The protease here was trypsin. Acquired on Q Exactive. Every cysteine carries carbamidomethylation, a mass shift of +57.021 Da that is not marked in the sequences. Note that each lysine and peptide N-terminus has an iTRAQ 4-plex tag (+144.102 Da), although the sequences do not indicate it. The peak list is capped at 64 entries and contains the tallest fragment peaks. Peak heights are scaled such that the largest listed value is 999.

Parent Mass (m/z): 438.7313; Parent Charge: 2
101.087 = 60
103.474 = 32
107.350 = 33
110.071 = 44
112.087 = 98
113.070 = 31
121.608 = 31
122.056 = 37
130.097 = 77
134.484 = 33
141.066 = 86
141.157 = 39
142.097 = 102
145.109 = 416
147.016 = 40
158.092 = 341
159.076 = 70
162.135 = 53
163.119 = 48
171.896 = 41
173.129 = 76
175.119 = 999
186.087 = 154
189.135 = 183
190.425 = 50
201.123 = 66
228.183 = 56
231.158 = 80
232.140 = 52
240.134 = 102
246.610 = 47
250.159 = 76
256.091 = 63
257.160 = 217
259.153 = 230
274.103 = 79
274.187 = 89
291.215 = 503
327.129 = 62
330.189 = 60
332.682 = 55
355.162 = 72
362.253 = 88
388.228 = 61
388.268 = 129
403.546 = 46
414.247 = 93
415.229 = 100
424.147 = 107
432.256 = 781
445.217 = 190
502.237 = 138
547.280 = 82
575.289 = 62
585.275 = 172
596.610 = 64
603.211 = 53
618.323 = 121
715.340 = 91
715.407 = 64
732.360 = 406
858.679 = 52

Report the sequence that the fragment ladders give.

For precursor m/z 438.7313 and charge 2+: neutral mass 875.448 Da.

Stepping through the y ions from the C-terminus, beginning from water plus a proton (19.018):
y1 175.119: +156.101 = R
y2 274.187: +99.068 = V
y4 432.256: +158.069 = a mass that would fit A + S, or G + T
y5 547.280: +115.024 = D
y6 618.323: +71.043 = A
MH+ exceeds the last y ion by 258.13, corresponding to N with the terminal +144.10

Reading the b ions from the N-terminus, with a proton (1.007) as the start:
b1 259.153: +258.146 = N with the terminal +144.10
b2 330.189: +71.036 = A
b3 445.217: +115.028 = D
b4 502.237: +57.020 = G
Delta mass, final b ion to full peptide (MH+ minus water): 356.21 = a gap, not read here

Between the cleavages of b 502.237 and y 274.187, by the precursor mass: 101.04 = T

The peptide assignment is NADGTVR, for which the calculated mass is 875.458 Da.

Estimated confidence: probable, 90%
Identified fragments:
- 112.087: imm. R-NH3
- 141.066: int. GT-H2O
- 145.109: cleaved tag
- 158.092: y(1)-NH3
- 159.076: int. GT
- 173.129: int. TV-CO
- 175.119: y(1)
- 201.123: int. TV
- 231.158: a(1)
- 256.091: int. DGT-H2O
- 257.160: y(2)-NH3
- 259.153: b(1)
- 274.103: int. DGT
- 274.187: y(2)
- 330.189: b(2)
- 414.247: y(4)-H2O
- 415.229: y(4)-NH3
- 432.256: y(4)
- 445.217: b(3)
- 502.237: b(4)
- 547.280: y(5)
- 585.275: b(5)-H2O
- 618.323: y(6)